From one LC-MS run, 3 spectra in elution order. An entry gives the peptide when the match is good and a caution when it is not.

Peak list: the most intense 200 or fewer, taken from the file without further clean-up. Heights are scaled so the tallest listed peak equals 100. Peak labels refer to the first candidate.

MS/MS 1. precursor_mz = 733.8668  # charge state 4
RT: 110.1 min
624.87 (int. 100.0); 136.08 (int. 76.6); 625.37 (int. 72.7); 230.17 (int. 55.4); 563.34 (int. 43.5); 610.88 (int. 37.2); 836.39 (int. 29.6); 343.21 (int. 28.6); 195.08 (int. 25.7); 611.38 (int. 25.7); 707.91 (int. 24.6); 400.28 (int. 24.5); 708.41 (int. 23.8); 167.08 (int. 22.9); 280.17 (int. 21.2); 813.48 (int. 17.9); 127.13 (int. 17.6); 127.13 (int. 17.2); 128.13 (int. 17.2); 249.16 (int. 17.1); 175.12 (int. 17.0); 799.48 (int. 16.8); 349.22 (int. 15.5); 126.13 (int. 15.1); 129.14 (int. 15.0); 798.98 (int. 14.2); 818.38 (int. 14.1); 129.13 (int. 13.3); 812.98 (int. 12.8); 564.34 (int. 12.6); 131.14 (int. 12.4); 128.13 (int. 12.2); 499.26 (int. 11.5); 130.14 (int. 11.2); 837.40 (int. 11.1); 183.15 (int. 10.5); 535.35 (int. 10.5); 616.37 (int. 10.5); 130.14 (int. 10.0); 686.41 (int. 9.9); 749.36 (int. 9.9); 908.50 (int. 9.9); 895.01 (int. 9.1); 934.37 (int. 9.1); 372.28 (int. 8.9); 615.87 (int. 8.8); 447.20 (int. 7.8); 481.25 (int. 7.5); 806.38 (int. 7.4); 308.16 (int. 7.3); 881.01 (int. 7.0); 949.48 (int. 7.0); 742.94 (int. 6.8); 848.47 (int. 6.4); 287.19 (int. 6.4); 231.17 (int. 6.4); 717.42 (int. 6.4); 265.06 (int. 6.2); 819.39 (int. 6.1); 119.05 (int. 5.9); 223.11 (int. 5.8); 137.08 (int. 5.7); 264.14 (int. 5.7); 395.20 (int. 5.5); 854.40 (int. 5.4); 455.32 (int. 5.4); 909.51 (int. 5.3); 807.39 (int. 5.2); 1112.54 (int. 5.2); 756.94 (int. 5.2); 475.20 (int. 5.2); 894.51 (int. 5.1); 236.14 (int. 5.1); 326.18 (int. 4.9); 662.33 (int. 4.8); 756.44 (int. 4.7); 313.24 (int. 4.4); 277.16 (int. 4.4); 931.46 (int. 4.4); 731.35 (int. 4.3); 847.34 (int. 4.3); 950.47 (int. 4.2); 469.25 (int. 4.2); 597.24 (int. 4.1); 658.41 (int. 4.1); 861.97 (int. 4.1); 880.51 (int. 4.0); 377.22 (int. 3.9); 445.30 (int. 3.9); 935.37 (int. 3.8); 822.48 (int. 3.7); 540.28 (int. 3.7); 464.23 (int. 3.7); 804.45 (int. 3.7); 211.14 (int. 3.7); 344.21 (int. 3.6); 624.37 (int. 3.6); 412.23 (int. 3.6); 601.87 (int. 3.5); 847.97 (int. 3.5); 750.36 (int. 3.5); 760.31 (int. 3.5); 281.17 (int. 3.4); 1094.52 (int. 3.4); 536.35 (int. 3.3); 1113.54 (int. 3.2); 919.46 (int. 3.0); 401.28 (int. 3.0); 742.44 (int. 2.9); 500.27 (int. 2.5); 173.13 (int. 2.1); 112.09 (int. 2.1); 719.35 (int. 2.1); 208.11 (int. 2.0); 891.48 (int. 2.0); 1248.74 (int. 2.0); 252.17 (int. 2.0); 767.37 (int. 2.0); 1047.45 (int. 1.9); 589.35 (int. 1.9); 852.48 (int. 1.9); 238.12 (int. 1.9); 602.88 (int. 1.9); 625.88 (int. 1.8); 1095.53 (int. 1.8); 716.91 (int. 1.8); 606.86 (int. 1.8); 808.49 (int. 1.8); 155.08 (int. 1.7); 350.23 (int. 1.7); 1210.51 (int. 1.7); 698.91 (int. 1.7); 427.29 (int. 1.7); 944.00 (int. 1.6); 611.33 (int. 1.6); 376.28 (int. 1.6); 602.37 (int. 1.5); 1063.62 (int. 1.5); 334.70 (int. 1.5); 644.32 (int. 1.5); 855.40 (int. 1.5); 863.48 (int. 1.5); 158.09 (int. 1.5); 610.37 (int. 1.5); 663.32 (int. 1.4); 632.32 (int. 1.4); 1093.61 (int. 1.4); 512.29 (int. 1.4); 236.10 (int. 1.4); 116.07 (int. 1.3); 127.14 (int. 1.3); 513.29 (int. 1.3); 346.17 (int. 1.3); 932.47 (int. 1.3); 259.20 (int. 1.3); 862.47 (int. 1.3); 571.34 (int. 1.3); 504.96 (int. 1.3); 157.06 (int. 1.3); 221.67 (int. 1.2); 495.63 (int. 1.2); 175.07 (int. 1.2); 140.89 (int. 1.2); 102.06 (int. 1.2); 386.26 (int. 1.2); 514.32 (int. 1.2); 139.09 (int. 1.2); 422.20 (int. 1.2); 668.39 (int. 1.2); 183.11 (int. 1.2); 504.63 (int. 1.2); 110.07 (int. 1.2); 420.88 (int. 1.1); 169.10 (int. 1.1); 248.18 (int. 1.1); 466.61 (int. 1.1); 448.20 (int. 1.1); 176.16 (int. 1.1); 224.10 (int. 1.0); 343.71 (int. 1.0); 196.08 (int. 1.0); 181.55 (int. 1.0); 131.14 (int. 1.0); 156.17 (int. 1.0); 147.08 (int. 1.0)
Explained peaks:
immonium R-NH3	112.09
tag reporter	126.13
tag reporter	127.13
tag reporter	127.13
tag reporter	127.14
tag reporter	128.13
tag reporter	128.13
tag reporter	129.13
tag reporter	129.14
tag reporter	130.14
tag reporter	130.14
tag reporter	131.14
tag reporter	131.14
immonium Y	136.08
immonium Y 13C	137.08
internal SS-CO	147.08
internal PG	155.08
internal SS-H2O	157.06
y1-NH3	158.09
internal PA	169.10
internal SS	175.07
y1	175.12
internal PI-CO	183.15
internal PI	211.14
whole tag	230.17
whole tag 13C	231.17
internal LY-CO	249.16
a1	259.20
internal PS[Phospho]	265.06
internal LY	277.16
b1	287.19
y3-NH3	326.18
y3	343.21
y3 13C	344.21
a2	372.28
b2	400.28
b2 13C	401.28
y4-H3PO4	412.23
internal SK[TMT6plex]-H2O	427.29
internal SK[TMT6plex]	445.30
internal K[TMT6plex]P	455.32
internal PS[Phospho]PI	475.20
y5-H3PO4	499.26
y5-H3PO4 13C	500.27
a3	535.35
a3 13C	536.35
b3	563.34
b3 13C	564.34
internal GSSK[TMT6plex]	589.35
y5	597.24
b8-H2O++	615.87
b8-H2O++ 13C	616.37
b8++	624.87
b8++ 13C	625.37
b8++ 13C2	625.88
y6-H3PO4	662.33
y6-H3PO4 13C	663.32
internal PGSSK[TMT6plex]	686.41
b10-H3PO4++	707.91
b10-H3PO4++ 13C	708.41
b5	717.42
y7-H3PO4	749.36
y7-H3PO4 13C	750.36
b11-H3PO4++	756.44
b11-H3PO4++ 13C	756.94
y6	760.31
b6	804.45
b12-H3PO4++	812.98
b12-H3PO4++ 13C	813.48
y8-H3PO4	836.39
y8-H3PO4 13C	837.40
y7	847.34
b12++	861.97
b12++ 13C	862.47
a7	863.48
b7	891.48
b13-H3PO4++	894.51
b13-H3PO4++ 13C	895.01
y8	934.37
y8 13C	935.37
y9-H3PO4	949.48
y9-H3PO4 13C	950.47
y9	1047.45
y10-H3PO4	1112.54
y10-H3PO4 13C	1113.54
y10	1210.51
b8	1248.74
Best match: [TMT6plex]-GLYPGSSK[TMT6plex]PS[Phospho]PIYISSYSS[Phospho]PAR
Assignment confidence: 0.90
Lower-ranked matches: [TMT6plex]-GLYPGSSK[TMT6plex]PS[Phospho]PIYISSYS[Phospho]SPAR [0.05]
Positional isomers that this scan does not fully resolve.
Elemental formula: C121[13C]8H202N28[15N]2O43P2
Error: +5.3 ppm

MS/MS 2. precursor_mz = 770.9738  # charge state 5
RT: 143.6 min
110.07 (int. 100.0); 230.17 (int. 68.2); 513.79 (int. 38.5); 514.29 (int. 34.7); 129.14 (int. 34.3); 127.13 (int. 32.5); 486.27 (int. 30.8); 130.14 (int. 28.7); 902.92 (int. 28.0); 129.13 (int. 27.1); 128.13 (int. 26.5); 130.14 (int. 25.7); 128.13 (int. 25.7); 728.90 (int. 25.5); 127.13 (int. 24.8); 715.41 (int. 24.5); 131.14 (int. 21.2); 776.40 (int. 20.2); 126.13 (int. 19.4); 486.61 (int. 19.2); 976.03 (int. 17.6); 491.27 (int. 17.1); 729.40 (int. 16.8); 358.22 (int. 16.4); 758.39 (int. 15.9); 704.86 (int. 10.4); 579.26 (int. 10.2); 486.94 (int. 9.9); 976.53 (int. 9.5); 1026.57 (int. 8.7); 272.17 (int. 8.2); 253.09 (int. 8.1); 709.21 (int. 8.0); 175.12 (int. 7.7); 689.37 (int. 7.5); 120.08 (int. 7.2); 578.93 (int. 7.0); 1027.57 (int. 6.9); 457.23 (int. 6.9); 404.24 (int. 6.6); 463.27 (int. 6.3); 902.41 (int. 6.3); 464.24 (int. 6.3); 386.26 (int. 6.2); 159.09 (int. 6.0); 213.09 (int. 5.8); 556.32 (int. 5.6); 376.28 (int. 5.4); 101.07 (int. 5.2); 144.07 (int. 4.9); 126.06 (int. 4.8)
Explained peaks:
immonium H	110.07
tag reporter	126.13
tag reporter	127.13
tag reporter	127.13
tag reporter	128.13
tag reporter	128.13
tag reporter	129.13
tag reporter	129.14
tag reporter	130.14
tag reporter	130.14
tag reporter	131.14
immonium W	159.09
y1	175.12
internal PD	213.09
whole tag	230.17
internal HD	253.09
y2	272.17
y6++	358.22
b2	404.24
b7++	457.23
a3	463.27
b9+++	486.27
b9+++ 13C	486.61
b9+++ 13C2	486.94
b3	491.27
y9++	513.79
y9++ 13C	514.29
b11+++	556.32
b5	689.37
b9++	728.90
b9++ 13C	729.40
b6-H2O	758.39
b6	776.40
y16-H3PO4++	902.41
y9	1026.57
y9 13C	1027.57
Best match: [TMT6plex]-SSSPTSHWK[TMT6plex]PLAPDPS[Phospho]DDEHDPVDSISRPR
Assignment confidence: 0.90
Lower-ranked matches: none
Elemental formula: C157[13C]8H255N44[15N]2O58P
Error: -1.0 ppm
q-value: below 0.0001

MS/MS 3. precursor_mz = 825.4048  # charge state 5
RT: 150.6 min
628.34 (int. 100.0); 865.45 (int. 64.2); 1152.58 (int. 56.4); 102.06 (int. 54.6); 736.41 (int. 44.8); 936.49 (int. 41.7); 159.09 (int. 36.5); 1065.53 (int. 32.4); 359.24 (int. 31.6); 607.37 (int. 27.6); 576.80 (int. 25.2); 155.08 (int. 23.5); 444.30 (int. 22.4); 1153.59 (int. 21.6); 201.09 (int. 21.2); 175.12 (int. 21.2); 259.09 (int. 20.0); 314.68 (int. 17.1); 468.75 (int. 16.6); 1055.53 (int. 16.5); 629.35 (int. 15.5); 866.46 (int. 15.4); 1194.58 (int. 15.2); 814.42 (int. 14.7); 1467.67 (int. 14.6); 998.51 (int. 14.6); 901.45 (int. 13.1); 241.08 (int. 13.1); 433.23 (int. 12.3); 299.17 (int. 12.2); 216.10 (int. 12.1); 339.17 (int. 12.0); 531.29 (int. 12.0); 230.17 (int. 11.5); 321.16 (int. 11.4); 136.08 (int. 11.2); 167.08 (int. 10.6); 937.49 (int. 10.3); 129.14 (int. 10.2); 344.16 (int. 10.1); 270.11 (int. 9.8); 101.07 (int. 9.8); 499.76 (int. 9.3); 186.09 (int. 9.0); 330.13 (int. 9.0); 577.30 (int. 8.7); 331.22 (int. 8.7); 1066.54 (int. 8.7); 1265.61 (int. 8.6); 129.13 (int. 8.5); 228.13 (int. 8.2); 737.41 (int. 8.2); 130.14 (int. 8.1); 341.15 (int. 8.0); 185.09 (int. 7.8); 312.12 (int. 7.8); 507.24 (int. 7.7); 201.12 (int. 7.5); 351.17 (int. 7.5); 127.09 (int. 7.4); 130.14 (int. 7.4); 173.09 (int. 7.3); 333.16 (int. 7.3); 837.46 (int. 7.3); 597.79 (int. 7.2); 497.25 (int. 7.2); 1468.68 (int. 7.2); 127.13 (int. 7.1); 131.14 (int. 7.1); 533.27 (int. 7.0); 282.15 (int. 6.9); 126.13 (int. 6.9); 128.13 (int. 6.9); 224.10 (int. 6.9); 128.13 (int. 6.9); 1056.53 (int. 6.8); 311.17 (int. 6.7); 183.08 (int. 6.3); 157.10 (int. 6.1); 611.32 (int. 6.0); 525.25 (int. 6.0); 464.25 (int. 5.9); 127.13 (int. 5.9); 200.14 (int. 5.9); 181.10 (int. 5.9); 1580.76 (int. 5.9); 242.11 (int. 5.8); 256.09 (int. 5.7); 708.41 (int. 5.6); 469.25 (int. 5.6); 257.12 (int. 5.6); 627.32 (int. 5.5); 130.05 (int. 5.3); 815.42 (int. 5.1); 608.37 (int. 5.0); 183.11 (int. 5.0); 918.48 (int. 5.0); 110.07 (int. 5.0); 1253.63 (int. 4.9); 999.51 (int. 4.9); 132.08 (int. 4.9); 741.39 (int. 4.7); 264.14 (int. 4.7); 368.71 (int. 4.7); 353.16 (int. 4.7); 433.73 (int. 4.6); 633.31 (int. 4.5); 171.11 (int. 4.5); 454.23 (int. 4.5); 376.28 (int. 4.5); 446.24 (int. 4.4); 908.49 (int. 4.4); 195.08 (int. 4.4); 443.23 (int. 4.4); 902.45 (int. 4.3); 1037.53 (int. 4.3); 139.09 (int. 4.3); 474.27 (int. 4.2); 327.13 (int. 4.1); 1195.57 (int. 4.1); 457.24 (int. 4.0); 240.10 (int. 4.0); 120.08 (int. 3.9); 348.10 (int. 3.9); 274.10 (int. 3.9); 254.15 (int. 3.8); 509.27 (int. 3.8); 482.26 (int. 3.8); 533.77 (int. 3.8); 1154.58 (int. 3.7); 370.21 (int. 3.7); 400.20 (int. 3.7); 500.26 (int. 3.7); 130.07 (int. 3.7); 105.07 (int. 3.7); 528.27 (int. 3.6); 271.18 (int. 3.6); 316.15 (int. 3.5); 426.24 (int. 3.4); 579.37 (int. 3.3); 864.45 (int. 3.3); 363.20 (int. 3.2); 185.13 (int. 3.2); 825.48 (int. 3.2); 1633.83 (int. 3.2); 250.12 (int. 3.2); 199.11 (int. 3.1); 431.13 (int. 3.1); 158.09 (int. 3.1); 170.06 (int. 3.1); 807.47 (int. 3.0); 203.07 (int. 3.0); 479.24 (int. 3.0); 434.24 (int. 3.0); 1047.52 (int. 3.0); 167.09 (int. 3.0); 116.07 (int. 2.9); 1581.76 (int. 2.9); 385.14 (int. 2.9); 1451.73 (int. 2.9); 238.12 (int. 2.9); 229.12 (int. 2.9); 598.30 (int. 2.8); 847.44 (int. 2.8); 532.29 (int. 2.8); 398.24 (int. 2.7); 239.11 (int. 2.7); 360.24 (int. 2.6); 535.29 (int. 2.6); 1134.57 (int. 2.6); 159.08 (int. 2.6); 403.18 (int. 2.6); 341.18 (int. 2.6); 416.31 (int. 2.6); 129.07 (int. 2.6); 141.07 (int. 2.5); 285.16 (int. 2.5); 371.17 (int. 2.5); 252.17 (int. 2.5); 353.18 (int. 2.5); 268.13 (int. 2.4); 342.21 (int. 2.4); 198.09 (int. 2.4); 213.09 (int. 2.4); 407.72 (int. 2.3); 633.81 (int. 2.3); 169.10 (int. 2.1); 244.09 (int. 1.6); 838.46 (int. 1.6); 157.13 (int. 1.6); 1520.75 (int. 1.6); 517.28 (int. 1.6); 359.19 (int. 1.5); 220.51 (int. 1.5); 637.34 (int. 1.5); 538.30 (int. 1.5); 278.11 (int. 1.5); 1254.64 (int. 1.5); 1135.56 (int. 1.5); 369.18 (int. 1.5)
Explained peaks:
immonium Q	101.07
immonium E	102.06
tag reporter	126.13
internal PG-CO	127.09
tag reporter	127.13
tag reporter	127.13
tag reporter	128.13
tag reporter	128.13
tag reporter	129.13
tag reporter	129.14
tag reporter	130.14
tag reporter	130.14
tag reporter	131.14
immonium Y	136.08
internal AS-H2O	141.07
internal PG	155.08
internal PS-CO	157.10
internal LA-CO	157.13
y1-NH3	158.09
internal AS	159.08
immonium W	159.09
internal PS-H2O	167.08
internal VA	171.11
internal EA-CO	173.09
y1	175.12
internal PT-H2O	181.10
internal EA-H2O	183.08
internal IS-H2O	183.11
internal PS	185.09
internal LA	185.13
internal AN	186.09
internal SQ-H2O	198.09
internal PT	199.11
internal QV-CO	200.14
internal EA	201.09
internal IS	201.12
internal SD	203.07
internal SQ	216.10
internal GPS-H2O	224.10
internal QV	228.13
internal DI	229.12
whole tag	230.17
internal EE-H2O	241.08
internal GPS	242.11
internal GDA	244.09
internal ASD-H2O	256.09
internal QQ	257.12
internal EE	259.09
internal PGD	270.11
y2-NH3	271.18
internal ASD	274.10
internal VAN	285.16
internal QVA	299.17
internal EEA-H2O	312.12
y6++	314.68
internal SDI	316.15
internal EEA	330.13
b1	331.22
internal PGPS	339.17
internal PGDA	341.15
y3-NH3	342.21
internal SQQ	344.16
internal PSW-H2O	353.16
internal TPGP	353.18
y3	359.24
y3 13C	360.24
internal ANLA	370.21
internal PSW	371.17
internal VANL	398.24
internal SDIS	403.18
y7++	407.72
a2	416.31
internal SQQV	443.23
b2	444.30
internal PTTPG	454.23
y4-NH3	457.24
y4	474.27
y9++	499.76
y9++ 13C	500.26
internal PGPSW	525.25
y10++	528.27
y5	531.29
y5 13C	532.29
y11++	576.80
y11++ 13C	577.30
a3	579.37
b3	607.37
b3 13C	608.37
y6-NH3	611.32
y12++	627.32
y6	628.34
y6 13C	629.35
a4	708.41
b4	736.41
b4 13C	737.41
y7	814.42
y7 13C	815.42
a5	837.46
a5 13C	838.46
b5-H2O	847.44
b5	865.45
b5 13C	866.46
y8	901.45
y8 13C	902.45
a6	908.49
b6-H2O	918.48
b6	936.49
b6 13C	937.49
y9	998.51
y9 13C	999.51
a7	1037.53
b7-H2O	1047.52
y10	1055.53
y10 13C	1056.53
b7	1065.53
b7 13C	1066.54
y11-H2O	1134.57
y11	1152.58
y11 13C	1153.59
y11 13C2	1154.58
b8	1194.58
b8 13C	1195.57
y12	1253.63
y12 13C	1254.64
b9	1265.61
y14	1451.73
b11	1467.67
b11 13C	1468.68
y15-H3PO4	1520.75
b12	1580.76
b12 13C	1581.76
y16-H3PO4	1633.83
Best match: [TMT6plex]-TLYEEAEEASDISQQVANLAIS[Phospho]PTTPGPSWPGDALR
Assignment confidence: 0.80
Lower-ranked matches: [TMT6plex]-TLYEEAEEASDISQQVANLAISPT[Phospho]TPGPSWPGDALR [0.10]; [TMT6plex]-TLYEEAEEASDIS[Phospho]QQVANLAISPTTPGPSWPGDALR [0.05]
Positional isomers that this scan does not fully resolve.

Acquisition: The sample analysed here came from Mus musculus. Experimental condition: method: TMT labelled, phosphopeptide enrichment, LC-MS/MS. Digestion enzyme: trypsin. Method used for fragmentation: HCD.